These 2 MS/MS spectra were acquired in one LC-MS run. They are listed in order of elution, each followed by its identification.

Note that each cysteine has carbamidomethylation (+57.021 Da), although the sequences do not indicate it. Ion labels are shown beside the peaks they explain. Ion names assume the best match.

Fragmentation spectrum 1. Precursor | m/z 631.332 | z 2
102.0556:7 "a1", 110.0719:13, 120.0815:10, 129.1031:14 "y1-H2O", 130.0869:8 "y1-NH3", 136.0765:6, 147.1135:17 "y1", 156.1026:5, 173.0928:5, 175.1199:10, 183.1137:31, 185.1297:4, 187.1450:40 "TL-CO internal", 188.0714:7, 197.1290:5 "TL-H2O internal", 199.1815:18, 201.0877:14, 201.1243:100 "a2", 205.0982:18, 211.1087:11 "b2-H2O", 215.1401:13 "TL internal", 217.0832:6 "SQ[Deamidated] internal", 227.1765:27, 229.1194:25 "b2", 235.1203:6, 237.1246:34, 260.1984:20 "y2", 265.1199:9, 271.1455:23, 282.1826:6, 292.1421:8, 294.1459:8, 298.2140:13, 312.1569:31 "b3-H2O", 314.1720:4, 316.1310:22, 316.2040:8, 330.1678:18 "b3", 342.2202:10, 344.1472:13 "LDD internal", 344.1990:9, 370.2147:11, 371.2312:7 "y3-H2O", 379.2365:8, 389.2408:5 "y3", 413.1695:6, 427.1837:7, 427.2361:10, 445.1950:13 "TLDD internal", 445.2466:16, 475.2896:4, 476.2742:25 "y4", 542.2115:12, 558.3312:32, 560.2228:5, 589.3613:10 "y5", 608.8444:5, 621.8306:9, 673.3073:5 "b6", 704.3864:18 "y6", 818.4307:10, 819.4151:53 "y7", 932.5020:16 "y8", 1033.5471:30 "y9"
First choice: EVTLDDISQ[Deamidated]IK, secure, 99%
Modified residues: deamidation on Q9
Calculated mass: 1260.6449 Da
Intensity explained: 53%
Bond coverage: 9 of 10

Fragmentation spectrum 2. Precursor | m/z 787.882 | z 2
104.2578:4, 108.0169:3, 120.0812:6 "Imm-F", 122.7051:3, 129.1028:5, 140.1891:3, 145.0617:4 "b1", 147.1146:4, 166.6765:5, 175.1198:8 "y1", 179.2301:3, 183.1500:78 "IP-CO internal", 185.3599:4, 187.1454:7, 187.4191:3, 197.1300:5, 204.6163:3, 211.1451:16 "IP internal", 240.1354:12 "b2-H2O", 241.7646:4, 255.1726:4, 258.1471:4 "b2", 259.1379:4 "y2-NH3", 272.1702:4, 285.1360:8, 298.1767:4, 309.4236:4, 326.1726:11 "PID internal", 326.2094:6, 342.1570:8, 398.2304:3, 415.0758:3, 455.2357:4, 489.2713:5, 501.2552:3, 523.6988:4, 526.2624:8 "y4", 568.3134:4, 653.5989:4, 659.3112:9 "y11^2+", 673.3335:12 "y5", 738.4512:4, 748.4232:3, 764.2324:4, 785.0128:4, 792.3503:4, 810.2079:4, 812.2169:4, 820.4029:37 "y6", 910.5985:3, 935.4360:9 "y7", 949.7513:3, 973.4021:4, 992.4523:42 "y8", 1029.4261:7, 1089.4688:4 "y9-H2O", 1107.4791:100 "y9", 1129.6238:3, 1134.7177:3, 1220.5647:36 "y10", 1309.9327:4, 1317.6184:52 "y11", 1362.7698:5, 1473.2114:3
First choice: [Carbamyl]-TIPIDGDFFSYTR, secure, 99%
Modified residues: carbamylation on the N-terminus
Calculated mass: 1573.7413 Da
Intensity explained: 71%
Bond coverage: 10 of 12

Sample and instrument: Source organism: Homo sapiens. Digestion of the proteins employed trypsin. The method of fragmentation was HCD.